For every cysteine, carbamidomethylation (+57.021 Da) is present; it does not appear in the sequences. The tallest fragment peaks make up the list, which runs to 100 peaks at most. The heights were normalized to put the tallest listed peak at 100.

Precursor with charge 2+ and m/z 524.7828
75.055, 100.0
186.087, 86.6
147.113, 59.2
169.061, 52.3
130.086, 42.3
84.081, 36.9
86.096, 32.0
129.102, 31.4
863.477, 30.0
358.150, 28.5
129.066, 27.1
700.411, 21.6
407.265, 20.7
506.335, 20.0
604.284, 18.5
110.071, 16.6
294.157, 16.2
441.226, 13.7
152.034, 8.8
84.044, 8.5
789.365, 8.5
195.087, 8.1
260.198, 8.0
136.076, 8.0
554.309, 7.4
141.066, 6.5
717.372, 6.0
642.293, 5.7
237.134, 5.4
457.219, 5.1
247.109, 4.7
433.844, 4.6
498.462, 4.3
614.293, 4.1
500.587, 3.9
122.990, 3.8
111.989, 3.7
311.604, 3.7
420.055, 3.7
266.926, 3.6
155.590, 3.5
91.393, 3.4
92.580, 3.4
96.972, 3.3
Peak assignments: 147.113 [y1 +K]; 260.198 [y2 +I]; 407.265 [y3 +F]; 506.335 [y4 +V]; 700.411 [y6 +GH]; 863.477 [y7 +Y]; 186.087 [b2 +GQ]; 642.293 [b6]; 789.365 [b7 +F]; 129.102 [y1-18]; 130.086 [y1-17]; 169.061 [b2-17]; 195.087 [int GH]; 237.134 [int HV]; 294.157 [int GHV]; 358.150 [int YGH]; 441.226 [int GHVF]; 457.219 [int YGHV]; 84.044 [imm Q-17]; 84.081 [imm K-17]; 86.096 [imm L/I]; 110.071 [imm H]; 136.076 [imm Y]
Peptide call: GQYGHVFIK - 99%
Formula: C50H73N13O12; Calculated monoisotopic mass: 1047.5502 Da; Precursor mass error: +0.8 ppm; Backbone bonds with an ion: 6 of 8; Organism: Helicobacter pylori; Measured neutral mass: 1047.551 Da; Order taken from the database: G1-Q2, G4-H5

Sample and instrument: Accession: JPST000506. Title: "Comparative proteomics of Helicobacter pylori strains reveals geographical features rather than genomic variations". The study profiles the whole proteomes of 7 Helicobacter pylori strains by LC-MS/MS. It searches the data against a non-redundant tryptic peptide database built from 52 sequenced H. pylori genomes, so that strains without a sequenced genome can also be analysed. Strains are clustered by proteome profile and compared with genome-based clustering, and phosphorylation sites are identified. Recorded for this sample: organism: Helicobacter pylori. The digesting enzyme was trypsin.